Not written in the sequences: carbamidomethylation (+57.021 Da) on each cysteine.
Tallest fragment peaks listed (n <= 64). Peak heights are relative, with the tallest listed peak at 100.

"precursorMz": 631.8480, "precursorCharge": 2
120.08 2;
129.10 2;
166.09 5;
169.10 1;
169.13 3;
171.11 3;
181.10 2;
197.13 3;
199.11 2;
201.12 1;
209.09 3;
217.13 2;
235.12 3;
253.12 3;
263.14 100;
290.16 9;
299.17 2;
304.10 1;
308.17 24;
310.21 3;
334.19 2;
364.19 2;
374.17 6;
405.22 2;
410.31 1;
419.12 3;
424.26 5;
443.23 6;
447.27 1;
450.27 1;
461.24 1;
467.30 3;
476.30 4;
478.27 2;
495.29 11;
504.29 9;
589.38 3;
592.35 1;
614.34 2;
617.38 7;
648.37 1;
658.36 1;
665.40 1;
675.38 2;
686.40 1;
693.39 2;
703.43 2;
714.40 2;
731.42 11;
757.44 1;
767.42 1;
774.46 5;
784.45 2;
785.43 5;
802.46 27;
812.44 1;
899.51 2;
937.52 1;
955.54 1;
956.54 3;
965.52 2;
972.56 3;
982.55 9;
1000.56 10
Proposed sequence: GLHPVLNAPTPF
Conf.: 0.99
Modifications: none; Mass error: -0.4 ppm; Share of listed intensity explained: 86%; Cleavages seen: 10 of 11; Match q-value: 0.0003; Protein match: D-2-hydroxyglutarate dehydrogenase, mitochondrial (dhgd-1, G5EE46); Protein positions: 295-306; Species: Caenorhabditis elegans; Measured neutral mass: 1261.681 Da
What each peak is:
y1 166.09
y2 263.14
y3 364.19
y4 461.24
b2 171.11
b3 308.17
b4 405.22
b5 504.29
b6 617.38
b7 731.42
b8 802.46
b9 899.51
b10 1000.56
y4-H2O 443.23
y9-H2O 937.52
b3-H2O 290.16
b7-NH3 714.40
b8-H2O 784.45
b8-NH3 785.43
b10-H2O 982.55
a5 476.30
a6 589.38
a7 703.43
a8 774.46
a10 972.56
internal AP 169.10
internal PV-CO 169.13
internal PT-H2O 181.10
internal PV 197.13
internal PT 199.11
internal HP 235.12
internal LNA 299.17
internal PVL 310.21
internal HPV 334.19
internal PVLN 424.26
internal LHPV 447.27
internal PVLNA 495.29
internal PVLNAP 592.35
imm. F 120.08

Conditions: The sample was obtained from Caenorhabditis elegans. Experimental condition: strain: syp-4::ha(ie29); gfp::cosa-1(meIs8); genotype: HA-tagged SYP-4, GFP-tagged COSA-1; material: meiotic nuclei from germline; time: young adult (48 hours after L1); medium: peptone-enriched nematode growth medium with E. coli OP50; treatment: bait: anti-HA antibody (SYP-4::HA); extract: anti-HA immunoprecipitation, in-gel digestion. Protein digestion was performed with chymotrypsin.